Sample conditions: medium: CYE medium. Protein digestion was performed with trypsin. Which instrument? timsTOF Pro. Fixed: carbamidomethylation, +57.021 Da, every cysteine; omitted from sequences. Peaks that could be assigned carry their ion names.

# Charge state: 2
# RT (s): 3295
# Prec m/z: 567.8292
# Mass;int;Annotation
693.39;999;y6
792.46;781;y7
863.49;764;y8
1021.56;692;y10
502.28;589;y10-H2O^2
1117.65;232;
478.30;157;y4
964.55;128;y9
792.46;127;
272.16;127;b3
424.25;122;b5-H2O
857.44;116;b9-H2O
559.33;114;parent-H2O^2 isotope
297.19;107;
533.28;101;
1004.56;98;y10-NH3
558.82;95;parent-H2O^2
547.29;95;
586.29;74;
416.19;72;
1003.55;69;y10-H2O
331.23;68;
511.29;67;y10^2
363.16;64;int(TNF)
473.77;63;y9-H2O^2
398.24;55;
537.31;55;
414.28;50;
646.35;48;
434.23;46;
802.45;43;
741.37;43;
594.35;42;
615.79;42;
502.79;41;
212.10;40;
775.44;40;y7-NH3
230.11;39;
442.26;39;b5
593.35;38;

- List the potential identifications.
  1. IGTAVTNFAIK (very high)

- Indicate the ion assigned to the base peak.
  The ion observed at m/z 693.39 is y6. It represents the last 6 residues (TNFAIK), charge 1+.